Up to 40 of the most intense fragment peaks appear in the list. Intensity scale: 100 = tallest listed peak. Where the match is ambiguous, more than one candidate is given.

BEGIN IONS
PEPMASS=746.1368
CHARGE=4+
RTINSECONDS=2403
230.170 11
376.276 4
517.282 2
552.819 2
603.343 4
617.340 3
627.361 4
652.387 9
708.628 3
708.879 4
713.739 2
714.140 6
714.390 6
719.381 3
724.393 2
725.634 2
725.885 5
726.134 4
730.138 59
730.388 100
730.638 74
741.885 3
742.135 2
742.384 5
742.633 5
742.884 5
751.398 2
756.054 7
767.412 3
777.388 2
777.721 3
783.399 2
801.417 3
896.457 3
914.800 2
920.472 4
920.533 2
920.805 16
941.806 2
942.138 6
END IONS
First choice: (tmt)-SAETEK(tmt)EM(ox)ANM(diox)K(tmt)EDFEK(tmt)
Estimated probability: 40%
Ions assigned:
230.170  tag ion
376.276  y1
517.282  b3
552.819  b6^2+
617.340  b7^2+
627.361  y6^2+
652.387  y3
708.879  y7^2+
730.138  parent-64^4+
730.388  parent-64^4+ M+1
730.638  parent-64^4+ M+2
741.885  parent-17^4+
742.135  parent-17^4+ M+1
742.384  parent-17^4+ M+2
742.633  parent-17^4+ M+3
767.412  y4
777.388  b14^3+
777.721  b14^3+ M+1
783.399  b10^2+
801.417  y9^2+
896.457  y5

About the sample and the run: The analysed material came from Mus musculus. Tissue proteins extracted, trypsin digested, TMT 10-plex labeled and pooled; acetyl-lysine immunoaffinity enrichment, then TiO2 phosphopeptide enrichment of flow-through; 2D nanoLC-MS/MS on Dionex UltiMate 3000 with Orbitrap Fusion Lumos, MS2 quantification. Digest: trypsin. Instrument = Orbitrap Fusion Lumos.